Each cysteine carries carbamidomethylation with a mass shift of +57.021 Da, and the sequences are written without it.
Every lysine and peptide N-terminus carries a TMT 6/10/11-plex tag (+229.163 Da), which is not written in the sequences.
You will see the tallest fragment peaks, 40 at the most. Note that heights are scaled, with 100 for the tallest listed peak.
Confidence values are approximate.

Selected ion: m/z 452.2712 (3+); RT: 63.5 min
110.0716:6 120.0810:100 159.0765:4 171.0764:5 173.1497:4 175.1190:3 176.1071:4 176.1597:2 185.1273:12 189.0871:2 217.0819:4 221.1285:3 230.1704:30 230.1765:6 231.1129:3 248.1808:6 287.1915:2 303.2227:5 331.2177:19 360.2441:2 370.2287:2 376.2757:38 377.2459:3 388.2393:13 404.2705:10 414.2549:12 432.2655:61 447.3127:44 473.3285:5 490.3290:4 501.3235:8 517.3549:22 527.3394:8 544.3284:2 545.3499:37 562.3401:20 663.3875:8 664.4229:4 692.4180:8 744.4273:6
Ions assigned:
120.08,imm(F)
189.09,TD-CO internal
217.08,TD internal
230.17,whole tag
303.22,a(1)
331.22,b(1)
376.28,y(1)
404.27,a(2)
414.25,b(2)-H2O
432.27,b(2)
447.31,y(2)
517.35,a(3)
527.34,b(3)-H2O
544.33,y(3)-H2O
545.35,b(3)
562.34,y(3)
663.39,y(4)
664.42,a(4)
692.42,b(4)
Peptide matches: {"TTIFTDAK": "high, 99%"}
Error: +0.6 ppm; Explained intensity: 81%; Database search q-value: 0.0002; Protein: Elongin-B (ELOB, Q15370); Location: 12-19; Protein's organism: Homo sapiens; Neutral mass: 1353.792 Da; Order not fixed by the main ion series: none

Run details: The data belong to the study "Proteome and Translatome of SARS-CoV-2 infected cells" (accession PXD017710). Sample organism: Homo sapiens. The sample: run type: fraction series; material: cells; fraction: 6. The proteins had been digested by trypsin. These are HCD spectra acquired on Q Exactive HF.